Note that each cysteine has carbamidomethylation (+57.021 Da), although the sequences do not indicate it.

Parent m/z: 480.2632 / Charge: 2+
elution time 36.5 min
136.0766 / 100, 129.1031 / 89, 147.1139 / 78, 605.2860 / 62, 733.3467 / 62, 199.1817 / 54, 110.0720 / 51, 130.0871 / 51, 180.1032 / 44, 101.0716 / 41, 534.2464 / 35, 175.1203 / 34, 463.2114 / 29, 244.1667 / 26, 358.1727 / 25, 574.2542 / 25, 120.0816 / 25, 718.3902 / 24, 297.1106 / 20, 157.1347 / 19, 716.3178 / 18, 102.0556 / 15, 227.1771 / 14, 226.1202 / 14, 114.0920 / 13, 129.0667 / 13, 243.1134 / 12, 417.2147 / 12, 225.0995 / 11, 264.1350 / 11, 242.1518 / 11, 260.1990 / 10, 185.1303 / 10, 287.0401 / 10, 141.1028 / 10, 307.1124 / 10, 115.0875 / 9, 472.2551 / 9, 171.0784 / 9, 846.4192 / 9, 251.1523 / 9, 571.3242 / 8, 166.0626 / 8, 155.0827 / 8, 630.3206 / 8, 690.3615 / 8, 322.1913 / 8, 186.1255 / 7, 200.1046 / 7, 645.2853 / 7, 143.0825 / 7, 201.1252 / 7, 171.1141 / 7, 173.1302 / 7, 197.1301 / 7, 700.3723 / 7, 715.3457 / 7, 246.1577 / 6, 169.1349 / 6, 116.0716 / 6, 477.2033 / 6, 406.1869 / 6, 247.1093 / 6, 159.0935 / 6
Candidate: LLQAAGCAR
Certainty: 99%
Modified residues: only the fixed ones; Mass error: +10.4 ppm; Bond coverage: 7 of 8; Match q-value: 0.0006; From protein: Division abnormally delayed protein (A0A8R2AKS2); Position in protein: 252-260
Ions assigned:
mz,ion
101.0716,immonium Q
175.1203,y1
199.1817,a2
200.1046,int AAG
227.1771,b2
246.1577,y2
406.1869,y3
463.2114,y4
534.2464,y5
605.2860,y6
716.3178,y7-NH3
733.3467,y7

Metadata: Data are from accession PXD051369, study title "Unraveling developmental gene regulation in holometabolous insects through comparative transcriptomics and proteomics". Taxonomy: Bombyx mori. Sample conditions: material: whole animal; time: egg, freshly laid (white); stage: egg. The peptides result from digestion with trypsin. Instrument: Orbitrap Exploris 480 (fragmentation by HCD).